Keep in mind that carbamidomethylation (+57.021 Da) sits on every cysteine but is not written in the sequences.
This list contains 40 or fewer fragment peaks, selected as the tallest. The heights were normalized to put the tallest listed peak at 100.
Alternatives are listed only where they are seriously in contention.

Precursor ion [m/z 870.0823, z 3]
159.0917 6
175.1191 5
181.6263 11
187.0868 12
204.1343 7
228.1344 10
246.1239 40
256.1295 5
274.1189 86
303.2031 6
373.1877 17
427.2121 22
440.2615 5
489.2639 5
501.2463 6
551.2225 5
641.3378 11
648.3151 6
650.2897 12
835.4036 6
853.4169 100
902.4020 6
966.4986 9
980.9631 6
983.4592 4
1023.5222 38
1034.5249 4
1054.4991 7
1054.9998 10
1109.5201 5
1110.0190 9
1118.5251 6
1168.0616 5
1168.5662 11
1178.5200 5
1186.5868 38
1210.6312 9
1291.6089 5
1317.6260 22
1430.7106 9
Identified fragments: 204.1343 -> y2, 303.2031 -> y3, 440.2615 -> y4, 641.3378 -> y6, 853.4169 -> y8, 427.2121 -> y8^2+, 966.4986 -> y9, 1023.5222 -> y10, 1186.5868 -> y11, 1317.6260 -> y12, 1430.7106 -> y13, 980.9631 -> y18^2+, 1054.4991 -> y19^2+, 1118.5251 -> y20^2+, 1168.0616 -> y21^2+, 274.1189 -> b2, 373.1877 -> b3, 501.2463 -> b4, 648.3151 -> b5, 1178.5200 -> b10, 1291.6089 -> b11, 835.4036 -> y8-H2O, 1168.5662 -> y11-H2O, 1109.5201 -> y20-H2O^2+, 1110.0190 -> y20-NH3^2+, 246.1239 -> a2, 228.1344 -> internal VQ, 551.2225 -> internal PDNSH, 650.2897 -> internal PDNSHV, 159.0917 -> imm W, 1054.9998 -> y19^2+ iso1
Likeliest peptide: SWVQFNSNSQLMYGLPDNSHVGK
How sure: very strong, 99%
Other contenders: n/a
Formula: C115H170N32O36S | Theoretical neutral mass: 2607.2176 Da | Share of listed intensity explained: 89% | Cleavages seen: 14 of 22 | Measured neutral mass: 2607.225 Da | Residues whose order the peaks leave open: S1-W2, N6-Q10, P16-D17, N18-S19, G22-K23

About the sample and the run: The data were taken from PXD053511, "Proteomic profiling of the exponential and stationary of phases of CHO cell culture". The sample was prepared from Cricetulus griseus. Recorded for this sample: strain: CHO-K1GS (non-antibody producing); material: cell pellet; medium: CD FortiCHO with 4 mM L-glutamine; treatment: cycloheximide before harvest; dose: 100 µg/ml for 5 min; time: 96 h (exponential phase). The proteins were cleaved with trypsin. MS2 spectra: HCD, acquired on Orbitrap Eclipse.